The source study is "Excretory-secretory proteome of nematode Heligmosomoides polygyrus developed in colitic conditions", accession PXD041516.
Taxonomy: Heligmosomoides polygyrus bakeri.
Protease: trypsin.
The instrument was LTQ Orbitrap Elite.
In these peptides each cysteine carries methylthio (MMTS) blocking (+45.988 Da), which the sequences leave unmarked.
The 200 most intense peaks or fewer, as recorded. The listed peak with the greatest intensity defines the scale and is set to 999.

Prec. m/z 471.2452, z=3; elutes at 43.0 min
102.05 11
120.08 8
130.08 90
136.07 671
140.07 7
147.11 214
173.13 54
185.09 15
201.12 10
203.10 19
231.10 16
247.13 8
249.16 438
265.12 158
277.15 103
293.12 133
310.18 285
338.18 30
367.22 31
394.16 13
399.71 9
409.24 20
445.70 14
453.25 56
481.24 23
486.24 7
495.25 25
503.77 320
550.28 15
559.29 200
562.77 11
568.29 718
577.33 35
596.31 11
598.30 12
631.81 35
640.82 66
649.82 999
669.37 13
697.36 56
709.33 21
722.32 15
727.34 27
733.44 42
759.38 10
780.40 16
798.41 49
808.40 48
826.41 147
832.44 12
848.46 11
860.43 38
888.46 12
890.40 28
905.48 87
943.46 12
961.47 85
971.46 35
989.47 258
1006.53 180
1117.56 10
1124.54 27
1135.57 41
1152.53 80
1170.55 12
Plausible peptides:
- IYETGDRPAVYK (99%)
Molecular formula: C64H98N16O20; Precursor mass error: -0.4 ppm; Share of listed intensity explained: 75%; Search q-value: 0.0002
What each peak is:
102.05 imm(E)
130.08 y1-NH3
136.07 imm(Y)
147.11 y1
203.10 int. ET-CO
231.10 int. ET
249.16 a2
277.15 b2
310.18 y2
367.22 y6^2
394.16 int. YET
409.24 y3
453.25 y8^2
503.77 y9^2
559.29 y10-H2O^2
568.29 y10^2
577.33 y5
640.82 y11-H2O^2
649.82 y11^2
733.44 y6
848.46 y7
888.46 y8-NH3
905.48 y8
1006.53 y9
1117.56 y10-H2O
1135.57 y10